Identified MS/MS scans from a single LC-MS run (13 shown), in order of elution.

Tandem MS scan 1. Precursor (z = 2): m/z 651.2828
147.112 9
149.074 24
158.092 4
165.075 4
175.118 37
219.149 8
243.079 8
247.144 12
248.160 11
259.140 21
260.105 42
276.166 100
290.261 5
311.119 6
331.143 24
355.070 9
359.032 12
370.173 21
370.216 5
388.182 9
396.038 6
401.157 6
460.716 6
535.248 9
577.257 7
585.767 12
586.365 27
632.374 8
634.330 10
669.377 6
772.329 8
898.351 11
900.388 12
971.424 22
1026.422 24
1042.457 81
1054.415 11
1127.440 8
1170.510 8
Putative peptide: MQAAQENMQTK, carrying a sodium ion in place of a proton (+21.982 Da) at an undetermined site
Certainty: 0.90
Alternative assignments: none
Source protein: Chromosome partition protein Smc (B9G79_17490, A0A1Z3NCN8)
Matched peaks: 147.112 is y1 | 248.160 is y2 | 772.329 is y6 | 900.388 is y7 | 971.424 is y8 | 1042.457 is y9 | 1170.510 is y10 | 585.767 is y10++ | 260.105 is b2 | 331.143 is b3 | 1054.415 is b9 | 577.257 is y10-NH3++ | 243.079 is b2-NH3

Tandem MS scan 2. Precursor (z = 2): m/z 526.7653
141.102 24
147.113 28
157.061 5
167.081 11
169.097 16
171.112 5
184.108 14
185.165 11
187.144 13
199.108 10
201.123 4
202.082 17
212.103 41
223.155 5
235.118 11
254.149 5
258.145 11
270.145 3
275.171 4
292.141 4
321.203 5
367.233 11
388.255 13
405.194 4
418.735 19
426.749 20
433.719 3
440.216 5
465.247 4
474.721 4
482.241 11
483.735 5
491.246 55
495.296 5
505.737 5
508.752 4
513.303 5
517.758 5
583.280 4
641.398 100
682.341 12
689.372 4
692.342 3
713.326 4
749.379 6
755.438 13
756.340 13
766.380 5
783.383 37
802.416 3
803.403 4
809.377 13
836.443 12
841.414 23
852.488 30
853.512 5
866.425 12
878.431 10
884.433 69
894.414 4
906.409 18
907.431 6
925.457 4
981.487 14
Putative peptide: APTTLEAAEK and a sodium ion in place of a proton (+21.982 Da), position not fixed by the fragments
Certainty: 0.90
Alternative assignments: none
Source protein: SPOR domain-containing protein (B9G79_02770, A0A1Z3N5A6)
Matched peaks: 147.113 is y1 | 440.216 is y4 | 682.341 is y6 | 783.383 is y7 | 884.433 is y8 | 981.487 is y9 | 491.246 is y9++ | 169.097 is b2 | 270.145 is b3 | 906.409 is b9 | 866.425 is y8-H2O | 433.719 is y8-H2O++ | 482.241 is y9-H2O++ | 141.102 is a2 | 517.758 is p-H2O++

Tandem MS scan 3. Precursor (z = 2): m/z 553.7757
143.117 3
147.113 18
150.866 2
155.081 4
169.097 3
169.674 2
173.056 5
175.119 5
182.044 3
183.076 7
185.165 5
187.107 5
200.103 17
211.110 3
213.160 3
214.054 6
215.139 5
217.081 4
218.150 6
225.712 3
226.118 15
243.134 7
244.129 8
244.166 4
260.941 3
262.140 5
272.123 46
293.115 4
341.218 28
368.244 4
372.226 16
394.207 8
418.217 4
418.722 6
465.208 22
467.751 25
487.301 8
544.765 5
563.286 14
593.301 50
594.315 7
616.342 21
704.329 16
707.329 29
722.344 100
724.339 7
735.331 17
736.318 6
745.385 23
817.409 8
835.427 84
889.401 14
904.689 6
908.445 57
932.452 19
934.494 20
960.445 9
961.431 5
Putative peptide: GDVLDAQPAAK with a sodium ion in place of a proton (+21.982 Da) (unlocalised)
Certainty: 0.90
Alternative assignments: none
Source protein: Dihydrolipoyllysine-residue succinyltransferase component of 2-oxoglutarate dehydrogenase complex (B9G79_05645, A0A1Z3N6M0)
Matched peaks: 147.113 is y1 | 218.150 is y2 | 722.344 is y7 | 835.427 is y8 | 418.217 is y8++ | 934.494 is y9 | 467.751 is y9++ | 173.056 is b2 | 272.123 is b3 | 889.401 is b9 | 960.445 is b10 | 704.329 is y7-H2O | 817.409 is y8-H2O | 244.129 is a3 | 544.765 is p-H2O++ | 169.097 is internal PA | 185.165 is internal VL-CO | 200.103 is internal AQ | 213.160 is internal VL | 226.118 is internal QP

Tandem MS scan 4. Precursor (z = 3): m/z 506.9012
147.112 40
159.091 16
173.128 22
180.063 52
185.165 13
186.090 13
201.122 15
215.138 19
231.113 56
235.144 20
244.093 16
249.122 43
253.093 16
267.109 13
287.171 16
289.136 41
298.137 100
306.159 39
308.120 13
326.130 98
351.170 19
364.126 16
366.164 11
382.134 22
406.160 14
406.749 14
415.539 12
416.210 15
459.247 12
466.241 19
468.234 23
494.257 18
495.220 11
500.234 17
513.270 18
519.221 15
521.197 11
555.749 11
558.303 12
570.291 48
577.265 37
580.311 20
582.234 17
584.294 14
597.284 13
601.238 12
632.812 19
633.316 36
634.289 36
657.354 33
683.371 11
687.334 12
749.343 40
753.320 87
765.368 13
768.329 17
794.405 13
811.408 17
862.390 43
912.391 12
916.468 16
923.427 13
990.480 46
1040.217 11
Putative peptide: EFIEHDLGPEGM[Oxidation]K as its M+1 isotope
Certainty: 0.90
Alternative assignments: none
Modifications: oxidation on M12; Theoretical neutral mass: 1516.6868 Da; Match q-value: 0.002; Source protein: Flagellum-specific ATP synthase (fliI, Q6MHY3)
Matched peaks: 147.112 is y1 | 351.170 is y3 | 577.265 is y5 | 289.136 is y5++ | 634.289 is y6 | 862.390 is y8 | 500.234 is y9++ | 287.171 is y3-CH4SO | 513.270 is y5-CH4SO | 570.291 is y6-CH4SO | 683.371 is y7-CH4SO | 468.234 is y9-CH4SO++ | 555.749 is y10-H2O++ | 753.320 is b6-H2O | 923.427 is b8-H2O | 249.122 is a2 | 364.126 is internal EHD-H2O | 382.134 is internal EHD | 495.220 is internal IEHD

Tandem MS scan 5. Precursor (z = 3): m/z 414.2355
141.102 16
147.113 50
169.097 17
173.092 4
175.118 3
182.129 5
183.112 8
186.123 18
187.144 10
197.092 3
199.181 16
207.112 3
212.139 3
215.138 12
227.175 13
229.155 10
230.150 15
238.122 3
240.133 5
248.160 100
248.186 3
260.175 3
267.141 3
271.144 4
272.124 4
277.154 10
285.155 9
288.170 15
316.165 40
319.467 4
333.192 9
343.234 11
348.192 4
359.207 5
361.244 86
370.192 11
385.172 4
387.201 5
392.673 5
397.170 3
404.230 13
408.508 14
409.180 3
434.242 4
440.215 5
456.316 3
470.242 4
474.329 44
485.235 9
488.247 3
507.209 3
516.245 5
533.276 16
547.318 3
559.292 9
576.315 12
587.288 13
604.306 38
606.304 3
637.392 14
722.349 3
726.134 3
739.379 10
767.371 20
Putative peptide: FK[Carbamidomethyl]AEAYILTK
Certainty: 0.90
Alternative assignments: none
Modifications: carbamidomethylation on K2; Theoretical neutral mass: 1239.6863 Da; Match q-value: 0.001; Source protein: Elongation factor Tu (tuf, Q6MJ00)
Matched peaks: 147.113 is y1 | 248.160 is y2 | 361.244 is y3 | 474.329 is y4 | 637.392 is y5 | 547.318 is y9++ | 333.192 is b2 | 404.230 is b3 | 533.276 is b4 | 267.141 is b4++ | 604.306 is b5 | 767.371 is b6 | 230.150 is y2-H2O | 343.234 is y3-H2O | 456.316 is y4-H2O | 229.155 is y4-NH3++ | 316.165 is b2-NH3 | 387.201 is b3-NH3 | 516.245 is b4-NH3 | 587.288 is b5-NH3 | 576.315 is a5 | 739.379 is a6 | 187.144 is internal LT-CO | 199.181 is internal IL-CO | 215.138 is internal LT | 227.175 is internal IL | 272.124 is internal AEA | 277.154 is internal YI | 348.192 is internal AYI

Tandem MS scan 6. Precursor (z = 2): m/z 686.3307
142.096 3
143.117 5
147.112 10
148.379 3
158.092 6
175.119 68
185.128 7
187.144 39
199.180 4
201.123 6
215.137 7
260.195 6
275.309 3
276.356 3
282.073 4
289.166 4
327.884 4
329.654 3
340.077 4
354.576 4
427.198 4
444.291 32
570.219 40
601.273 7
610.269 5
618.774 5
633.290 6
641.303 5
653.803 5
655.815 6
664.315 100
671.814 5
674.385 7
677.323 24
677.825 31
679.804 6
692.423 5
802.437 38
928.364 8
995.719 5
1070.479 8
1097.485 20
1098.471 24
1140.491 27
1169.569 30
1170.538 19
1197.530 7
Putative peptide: TISMDQTEGLVR + a sodium ion in place of a proton (+21.982 Da) (site open)
Certainty: 0.90
Alternative assignments: none
Source protein: ATP synthase subunit beta (atpD, Q6MGM7)
Matched peaks: 175.119 is y1 | 444.291 is y4 | 674.385 is y6 | 802.437 is y7 | 1070.479 is y9 | 215.137 is b2 | 570.219 is b5 | 928.364 is b8 | 1098.471 is b10 | 1197.530 is b11 | 158.092 is y1-NH3 | 1140.491 is y10-NH3 | 187.144 is a2 | 677.323 is p-H2O++ | 677.825 is p-NH3++ | 201.123 is internal IS

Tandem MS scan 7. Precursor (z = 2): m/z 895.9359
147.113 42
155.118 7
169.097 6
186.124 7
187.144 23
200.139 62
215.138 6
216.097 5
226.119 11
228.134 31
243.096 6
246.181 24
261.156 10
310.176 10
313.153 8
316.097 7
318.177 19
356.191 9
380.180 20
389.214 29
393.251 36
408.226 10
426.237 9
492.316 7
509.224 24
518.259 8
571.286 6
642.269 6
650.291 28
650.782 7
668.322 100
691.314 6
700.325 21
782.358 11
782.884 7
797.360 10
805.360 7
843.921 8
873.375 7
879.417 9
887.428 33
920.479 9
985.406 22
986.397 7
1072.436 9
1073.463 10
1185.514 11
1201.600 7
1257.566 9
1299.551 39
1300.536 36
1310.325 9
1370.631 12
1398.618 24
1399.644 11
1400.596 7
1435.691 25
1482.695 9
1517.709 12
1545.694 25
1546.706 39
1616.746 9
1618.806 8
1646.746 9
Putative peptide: NIQSFNSGDTVNVFVK plus a sodium ion in place of a proton (+21.982 Da), site not determined
Certainty: 0.90
Alternative assignments: none
Source protein: Large ribosomal subunit protein bL19 (rplS, Q6ML99)
Matched peaks: 147.113 is y1 | 246.181 is y2 | 393.251 is y3 | 492.316 is y4 | 1201.600 is y11 | 1435.691 is y13 | 228.134 is b2 | 356.191 is b3 | 985.406 is b9 | 1185.514 is b11 | 1299.551 is b12 | 1398.618 is b13 | 1545.694 is b14 | 1546.706 is y14-NH3 | 200.139 is a2 | 1370.631 is a13 | 887.428 is p-NH3++ | 216.097 is internal QS

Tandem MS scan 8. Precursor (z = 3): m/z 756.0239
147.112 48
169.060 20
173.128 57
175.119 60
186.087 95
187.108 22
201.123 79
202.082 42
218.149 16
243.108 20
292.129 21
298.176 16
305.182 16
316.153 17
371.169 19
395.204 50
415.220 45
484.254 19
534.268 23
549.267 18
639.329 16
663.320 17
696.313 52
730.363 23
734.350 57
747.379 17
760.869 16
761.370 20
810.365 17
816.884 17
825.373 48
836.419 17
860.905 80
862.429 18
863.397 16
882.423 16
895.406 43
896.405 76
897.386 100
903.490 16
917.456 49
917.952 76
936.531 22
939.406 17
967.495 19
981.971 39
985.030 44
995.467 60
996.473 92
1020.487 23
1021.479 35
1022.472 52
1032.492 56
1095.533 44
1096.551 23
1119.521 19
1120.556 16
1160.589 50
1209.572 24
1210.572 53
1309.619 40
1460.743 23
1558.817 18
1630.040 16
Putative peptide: SNTELAENEEVDFEDVIRR as its M+1 isotope
Certainty: 0.90
Alternative assignments: none
Modifications: none; Theoretical neutral mass: 2264.0557 Da; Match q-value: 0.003; Source protein: Daunorubicin ABC transporter ATP-binding protein (B9G79_01585, A0A1Z3N4E3)
Matched peaks: 175.119 is y1 | 639.329 is y10++ | 760.869 is y12++ | 860.905 is y14++ | 917.456 is y15++ | 981.971 is y16++ | 1032.492 is y17++ | 202.082 is b2 | 816.884 is y13-NH3++ | 761.370 is y12++ iso1 | 917.952 is y15++ iso1

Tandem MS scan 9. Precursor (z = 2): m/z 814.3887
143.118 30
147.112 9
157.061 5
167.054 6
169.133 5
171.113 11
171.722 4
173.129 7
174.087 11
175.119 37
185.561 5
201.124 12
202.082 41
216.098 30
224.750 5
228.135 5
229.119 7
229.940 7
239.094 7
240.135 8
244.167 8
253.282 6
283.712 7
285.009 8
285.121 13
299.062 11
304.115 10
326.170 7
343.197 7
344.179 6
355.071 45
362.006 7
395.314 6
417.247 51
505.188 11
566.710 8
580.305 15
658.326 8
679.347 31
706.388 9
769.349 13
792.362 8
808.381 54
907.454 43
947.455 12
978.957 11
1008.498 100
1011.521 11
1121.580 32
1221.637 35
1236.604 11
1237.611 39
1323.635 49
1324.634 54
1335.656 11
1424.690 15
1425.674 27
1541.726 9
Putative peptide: NSTSDITVEFDLER as its M+2 isotope
Certainty: 0.99
Alternative assignments: none
Modifications: none; Theoretical neutral mass: 1624.7580 Da; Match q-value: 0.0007; Source protein: Acriflavin resistance protein (B9G79_14055, A0A1Z3NAZ1)
Matched peaks: 175.119 is y1 | 417.247 is y3 | 679.347 is y5 | 808.381 is y6 | 907.454 is y7 | 1008.498 is y8 | 1121.580 is y9 | 1236.604 is y10 | 1323.635 is y11 | 1424.690 is y12 | 202.082 is b2 | 505.188 is b5 | 285.121 is b3-H2O | 174.087 is a2 | 173.129 is internal TV-CO | 201.124 is internal TV | 229.119 is internal DI | 304.115 is internal TSD | 1237.611 is y10 iso1 | 1324.634 is y11 iso1

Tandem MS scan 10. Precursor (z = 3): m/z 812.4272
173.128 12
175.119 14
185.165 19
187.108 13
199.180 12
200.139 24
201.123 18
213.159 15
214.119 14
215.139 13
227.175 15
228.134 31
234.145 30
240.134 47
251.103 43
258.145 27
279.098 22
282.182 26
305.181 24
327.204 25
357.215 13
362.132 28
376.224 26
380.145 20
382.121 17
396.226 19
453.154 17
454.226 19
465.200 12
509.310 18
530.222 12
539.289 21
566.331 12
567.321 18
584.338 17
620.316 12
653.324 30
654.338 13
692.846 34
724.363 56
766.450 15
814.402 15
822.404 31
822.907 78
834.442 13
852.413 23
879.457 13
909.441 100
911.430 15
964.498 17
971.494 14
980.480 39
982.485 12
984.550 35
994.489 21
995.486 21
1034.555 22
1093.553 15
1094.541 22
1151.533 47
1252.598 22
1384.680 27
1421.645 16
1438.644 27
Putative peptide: GSIVNIVSIIGETGNAGQANYAASK as its M+1 isotope
Certainty: 0.99
Alternative assignments: none
Modifications: none; Theoretical neutral mass: 2433.2500 Da; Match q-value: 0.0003; Source protein: 3-oxoacyl-[acyl-carrier-protein] reductase (B9G79_09045, A0A1Z3N8A1)
Matched peaks: 234.145 is y2 | 305.181 is y3 | 376.224 is y4 | 539.289 is y5 | 653.324 is y6 | 724.363 is y7 | 852.413 is y8 | 909.441 is y9 | 980.480 is y10 | 1094.541 is y11 | 1151.533 is y12 | 1252.598 is y13 | 1438.644 is y15 | 258.145 is b3 | 357.215 is b4 | 584.338 is b6 | 1421.645 is y15-NH3 | 240.134 is b3-H2O | 454.226 is b5-NH3 | 566.331 is b6-H2O | 567.321 is b6-NH3 | 173.128 is internal SI-CO | 185.165 is internal IV-CO | 187.108 is internal VS | 199.180 is internal II-CO | 200.139 is internal NI-CO | 201.123 is internal SI | 213.159 is internal IV | 214.119 is internal VN | 227.175 is internal II | 228.134 is internal NI | 327.204 is internal IVN

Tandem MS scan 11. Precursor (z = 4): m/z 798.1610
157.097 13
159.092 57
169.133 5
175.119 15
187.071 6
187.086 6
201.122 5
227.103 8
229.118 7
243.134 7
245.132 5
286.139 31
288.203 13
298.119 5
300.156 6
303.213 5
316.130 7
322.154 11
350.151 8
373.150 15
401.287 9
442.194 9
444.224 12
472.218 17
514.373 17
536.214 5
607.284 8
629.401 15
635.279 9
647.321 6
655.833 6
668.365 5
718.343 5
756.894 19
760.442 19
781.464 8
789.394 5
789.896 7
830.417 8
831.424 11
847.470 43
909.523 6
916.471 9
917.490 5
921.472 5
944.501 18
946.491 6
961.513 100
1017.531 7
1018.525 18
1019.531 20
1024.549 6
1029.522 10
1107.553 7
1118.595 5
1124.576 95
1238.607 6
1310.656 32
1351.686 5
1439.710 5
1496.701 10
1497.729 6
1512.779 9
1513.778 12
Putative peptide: YPQTDILIWPETAFPDYLDQHLLDRK as its M+2 isotope
Certainty: 0.90
Alternative assignments: none
Modifications: none; Theoretical neutral mass: 3186.6026 Da; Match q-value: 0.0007; Source protein: Apolipoprotein N-acyltransferase (lnt, P61032)
Matched peaks: 303.213 is y2 | 781.464 is y6 | 909.523 is y7 | 1024.549 is y8 | 1512.779 is y12 | 756.894 is y12++ | 830.417 is y13++ | 916.471 is y15++ | 1029.522 is y17++ | 718.343 is b6 | 831.424 is b7 | 944.501 is b8 | 472.218 is b4-H2O | 1439.710 is b12-H2O | 442.194 is internal PQTD | 668.365 is internal PQTDIL | 159.092 is imm(W) | 1513.778 is y12 iso1

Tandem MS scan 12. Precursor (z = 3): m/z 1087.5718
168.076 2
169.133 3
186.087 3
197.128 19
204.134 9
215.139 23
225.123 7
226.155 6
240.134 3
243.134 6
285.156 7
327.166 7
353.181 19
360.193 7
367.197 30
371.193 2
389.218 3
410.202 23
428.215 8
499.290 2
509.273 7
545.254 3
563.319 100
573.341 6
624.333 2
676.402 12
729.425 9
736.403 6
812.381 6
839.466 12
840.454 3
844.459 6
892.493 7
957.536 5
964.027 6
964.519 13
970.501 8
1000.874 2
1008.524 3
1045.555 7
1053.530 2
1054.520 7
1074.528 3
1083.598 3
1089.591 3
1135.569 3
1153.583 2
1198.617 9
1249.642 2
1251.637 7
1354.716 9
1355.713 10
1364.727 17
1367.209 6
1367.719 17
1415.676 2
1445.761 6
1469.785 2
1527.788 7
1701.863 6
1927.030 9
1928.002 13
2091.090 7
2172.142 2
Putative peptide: EIQGVSTENLVYPKSFIGVDLMYIPVYGK as its M+1 isotope
Certainty: 0.95
Alternative assignments: none
Modifications: none; Theoretical neutral mass: 3258.6886 Da; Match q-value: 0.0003; Source protein: Outer membrane beta-barrel domain-containing protein (Bd0829, Q6MPL9)
Matched peaks: 204.134 is y2 | 367.197 is y3 | 563.319 is y5 | 676.402 is y6 | 839.466 is y7 | 970.501 is y8 | 1083.598 is y9 | 1198.617 is y10 | 1354.716 is y12 | 1927.030 is y17 | 964.027 is y17++ | 1045.555 is y18++ | 1367.209 is y24++ | 243.134 is b2 | 371.193 is b3 | 428.215 is b4 | 2172.142 is y19-NH3 | 225.123 is b2-H2O | 353.181 is b3-H2O | 410.202 is b4-H2O | 509.273 is b5-H2O | 1053.530 is b10-H2O | 1153.583 is b11-NH3 | 215.139 is a2 | 169.133 is internal PV-CO | 186.087 is internal QG | 197.128 is internal PV | 226.155 is internal PK | 285.156 is internal QGV | 360.193 is internal VYP | 389.218 is internal YPK | 573.341 is internal PKSFI | 1355.713 is y12 iso1 | 1367.719 is y24++ iso1

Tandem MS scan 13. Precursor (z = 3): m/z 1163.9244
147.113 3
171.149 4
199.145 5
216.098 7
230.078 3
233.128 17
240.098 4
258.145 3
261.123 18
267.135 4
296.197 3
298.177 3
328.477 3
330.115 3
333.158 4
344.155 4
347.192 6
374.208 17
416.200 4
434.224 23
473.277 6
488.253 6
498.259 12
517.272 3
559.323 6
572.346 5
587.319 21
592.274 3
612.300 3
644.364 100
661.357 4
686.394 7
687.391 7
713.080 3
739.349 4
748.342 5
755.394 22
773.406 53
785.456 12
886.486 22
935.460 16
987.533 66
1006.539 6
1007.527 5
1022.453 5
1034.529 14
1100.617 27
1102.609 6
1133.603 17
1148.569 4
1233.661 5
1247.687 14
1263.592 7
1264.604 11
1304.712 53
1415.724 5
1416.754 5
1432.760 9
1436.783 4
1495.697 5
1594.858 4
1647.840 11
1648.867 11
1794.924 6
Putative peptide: VVPYLGGVSNFVNDMTFSQQGFITIEPLSAEK as its M+2 isotope
Certainty: 0.98
Alternative assignments: none
Modifications: none; Theoretical neutral mass: 3486.7381 Da; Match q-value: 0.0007; Source protein: Thiamine pyrimidine synthase (B9G79_09005, A0A1Z3N893)
Matched peaks: 147.113 is y1 | 347.192 is y3 | 434.224 is y4 | 644.364 is y6 | 773.406 is y7 | 886.486 is y8 | 987.533 is y9 | 1100.617 is y10 | 1247.687 is y11 | 1304.712 is y12 | 1432.760 is y13 | 1647.840 is y15 | 1794.924 is y16 | 199.145 is b2 | 296.197 is b3 | 572.346 is b5 | 686.394 is b7 | 785.456 is b8 | 1133.603 is b11 | 258.145 is y2-H2O | 755.394 is y7-H2O | 1415.724 is y13-NH3 | 171.149 is a2 | 216.098 is internal SQ | 230.078 is internal ND | 233.128 is internal PY-CO | 261.123 is internal PY | 298.177 is internal PLS | 333.158 is internal QGF | 344.155 is internal SQQ | 374.208 is internal PYL | 473.277 is internal VPYL | 488.253 is internal PYLGG | 498.259 is internal PLSAE | 587.319 is internal PYLGGV | 687.391 is b7 iso1

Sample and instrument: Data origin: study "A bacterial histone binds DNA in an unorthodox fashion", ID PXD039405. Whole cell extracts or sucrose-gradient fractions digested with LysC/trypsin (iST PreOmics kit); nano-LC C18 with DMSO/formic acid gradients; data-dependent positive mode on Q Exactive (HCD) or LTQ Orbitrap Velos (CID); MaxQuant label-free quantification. Recorded for this sample: organism: Bdellovibrio bacteriovorus; material: cells; extract: whole cell extract; method: Q Exactive, HCD, 120 min gradient. Proteins were digested with trypsin. Fragmented using HCD.